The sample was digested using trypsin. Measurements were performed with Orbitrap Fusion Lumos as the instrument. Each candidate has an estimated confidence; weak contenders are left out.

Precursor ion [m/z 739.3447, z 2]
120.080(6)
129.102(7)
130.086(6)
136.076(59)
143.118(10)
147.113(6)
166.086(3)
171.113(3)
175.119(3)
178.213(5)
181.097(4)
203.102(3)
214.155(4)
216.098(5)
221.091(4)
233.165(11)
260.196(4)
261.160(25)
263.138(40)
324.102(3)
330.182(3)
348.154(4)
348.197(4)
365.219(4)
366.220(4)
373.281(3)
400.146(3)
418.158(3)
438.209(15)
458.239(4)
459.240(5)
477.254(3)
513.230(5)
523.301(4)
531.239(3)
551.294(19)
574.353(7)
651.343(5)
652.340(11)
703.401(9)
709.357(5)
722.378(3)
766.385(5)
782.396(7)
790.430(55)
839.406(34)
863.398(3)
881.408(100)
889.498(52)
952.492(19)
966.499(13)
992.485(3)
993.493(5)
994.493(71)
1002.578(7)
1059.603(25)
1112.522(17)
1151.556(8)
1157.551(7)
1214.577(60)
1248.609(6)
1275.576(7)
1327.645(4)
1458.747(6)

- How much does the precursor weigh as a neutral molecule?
  Take the m/z, subtract 1.00728, multiply what remains by 2, and you get 1476.675 Da.

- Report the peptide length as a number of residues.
  Residues: 12.

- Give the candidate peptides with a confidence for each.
  TTYC(cam)LGMSEFLR [99%]

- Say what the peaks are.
  immonium F (120.080), immonium Y (136.076), y1 (175.119), b2 (203.102), b3-H2O (348.154), y5 (651.343), y6 (782.396), y7 (839.406), y8 (952.492), y9 (1112.522), y10 (1275.576)

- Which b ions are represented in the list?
  b2.

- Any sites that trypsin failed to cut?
  There are none.

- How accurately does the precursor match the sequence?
  The calculated m/z is 739.3443, so the error is +0.5 ppm.